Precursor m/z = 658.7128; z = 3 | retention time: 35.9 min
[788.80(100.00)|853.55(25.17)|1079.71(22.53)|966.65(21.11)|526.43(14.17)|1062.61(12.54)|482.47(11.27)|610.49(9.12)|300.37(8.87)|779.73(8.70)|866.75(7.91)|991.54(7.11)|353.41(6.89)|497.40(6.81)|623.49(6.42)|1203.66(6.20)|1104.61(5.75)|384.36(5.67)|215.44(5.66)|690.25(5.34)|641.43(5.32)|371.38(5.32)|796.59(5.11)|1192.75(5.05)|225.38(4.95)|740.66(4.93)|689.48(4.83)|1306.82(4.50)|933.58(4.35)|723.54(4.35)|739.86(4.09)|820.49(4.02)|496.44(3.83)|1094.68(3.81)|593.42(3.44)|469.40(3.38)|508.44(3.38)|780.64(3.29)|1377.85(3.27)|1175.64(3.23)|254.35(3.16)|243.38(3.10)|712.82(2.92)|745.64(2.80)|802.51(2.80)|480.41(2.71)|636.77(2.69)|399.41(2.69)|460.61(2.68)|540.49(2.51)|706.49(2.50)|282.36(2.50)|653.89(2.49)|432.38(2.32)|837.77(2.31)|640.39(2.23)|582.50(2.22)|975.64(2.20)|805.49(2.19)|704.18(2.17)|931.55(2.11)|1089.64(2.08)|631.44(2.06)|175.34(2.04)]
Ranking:
1. ELGVPTANILLGGEKPPLR (fairly high, 90%)
Modified residues: none
Chemical formula: C89H152N24O26
Precursor error: -7.3 ppm
Intensity explained: 64%
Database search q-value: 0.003
Assignments:
[788.80(100.00) y15(2+)|853.55(25.17) y8|1079.71(22.53) y10|966.65(21.11) y9|526.43(14.17) y15(3+)|1062.61(12.54) y10-NH3|482.47(11.27) y4|610.49(9.12) y5|300.37(8.87) b3|779.73(8.70) y15-H2O(2+)|866.75(7.91) y17(2+)|991.54(7.11) ?|353.41(6.89) ?|497.40(6.81) ?|623.49(6.42) ?|1203.66(6.20) ?|1104.61(5.75) ?|384.36(5.67) ?|215.44(5.66) ?|690.25(5.34) ?|641.43(5.32) ?|371.38(5.32) ?|796.59(5.11) y7|1192.75(5.05) y11|225.38(4.95) ?|740.66(4.93) ?|689.48(4.83) y13(2+)|1306.82(4.50) y12|933.58(4.35) ?|723.54(4.35) ?|739.86(4.09) ?|820.49(4.02) ?|496.44(3.83) b5|1094.68(3.81) ?|593.42(3.44) y5-NH3|469.40(3.38) ?|508.44(3.38) ?|780.64(3.29) ?|1377.85(3.27) y13|1175.64(3.23) ?|254.35(3.16) ?|243.38(3.10) ?|712.82(2.92) ?|745.64(2.80) ?|802.51(2.80) ?|480.41(2.71) ?|636.77(2.69) ?|399.41(2.69) ?|460.61(2.68) ?|540.49(2.51) y10(2+)|706.49(2.50) ?|282.36(2.50) ?|653.89(2.49) y12(2+)|432.38(2.32) ?|837.77(2.31) ?|640.39(2.23) a7|582.50(2.22) ?|975.64(2.20) ?|805.49(2.19) ?|704.18(2.17) ?|931.55(2.11) ?|1089.64(2.08) ?|631.44(2.06) ?|175.34(2.04) y1]

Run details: Conditions of this sample: run type: fraction series; organism: Candidatus Nanohaloarchaeum antarcticus with Halorubrum lacusprofundi (enrichment co-culture); material: cells (whole cell protein extract); extract: SDS-PAGE gel slice, in-gel trypsin digest; fraction: gel slice below 52 kDa. Proteolytic enzyme: trypsin. The spectra were recorded on Orbitrap Fusion Lumos. The fragment scans are low resolution (about ±0.5 m/z).